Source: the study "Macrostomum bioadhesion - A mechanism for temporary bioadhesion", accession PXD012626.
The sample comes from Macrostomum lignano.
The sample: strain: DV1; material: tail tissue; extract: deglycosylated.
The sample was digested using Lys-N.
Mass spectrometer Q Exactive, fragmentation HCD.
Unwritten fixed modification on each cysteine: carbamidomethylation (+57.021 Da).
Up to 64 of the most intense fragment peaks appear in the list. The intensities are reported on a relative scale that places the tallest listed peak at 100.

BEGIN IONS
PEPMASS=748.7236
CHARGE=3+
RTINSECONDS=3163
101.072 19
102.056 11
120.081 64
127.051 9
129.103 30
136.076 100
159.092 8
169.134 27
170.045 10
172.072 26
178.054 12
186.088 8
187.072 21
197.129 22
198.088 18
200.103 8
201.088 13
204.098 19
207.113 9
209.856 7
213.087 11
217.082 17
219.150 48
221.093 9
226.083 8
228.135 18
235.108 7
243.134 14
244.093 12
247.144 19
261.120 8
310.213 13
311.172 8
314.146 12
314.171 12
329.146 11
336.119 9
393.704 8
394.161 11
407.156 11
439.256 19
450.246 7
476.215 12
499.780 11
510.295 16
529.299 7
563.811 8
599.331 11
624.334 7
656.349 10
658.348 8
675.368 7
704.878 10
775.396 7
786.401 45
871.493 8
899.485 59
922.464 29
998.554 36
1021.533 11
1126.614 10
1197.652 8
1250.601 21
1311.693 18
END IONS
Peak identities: 101.072 (imm(Q)) | 102.056 (imm(E)) | 136.076 (imm(Y)) | 186.088 (y2-H2O+) | 187.072 (y2-NH3+) | 204.098 (y2+) | 244.093 (y3-NH3+) | 261.120 (y3+) | 310.213 (PVL internal) | 311.172 (NPV internal) | 314.146 (QAN internal) | 314.171 (LEA internal) | 393.704 (b7++) | 407.156 (y4-NH3+) | 439.256 (PVLE internal) | 450.246 (b8++) | 499.780 (b9++) | 510.295 (PVLEA internal) | 529.299 (b5+) | 563.811 (b10++) | 599.331 (b11++) | 656.349 (b12++) | 658.348 (b6+) | 704.878 (b13++) | 786.401 (b7+) | 871.493 (a8+) | 899.485 (b8+) | 998.554 (b9+) | 1126.614 (b10+) | 1197.652 (b11+) | 1311.693 (b12+)
Possible identities: {"KGTLEEQIVQANPVLEAYGNA": 0.99}
Formula: C98H158N26O34
Mass error: +2.5 ppm
Intensity explained: 51%
Cleavages seen: 11 of 20
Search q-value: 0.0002
Neutral mass: 2243.149 Da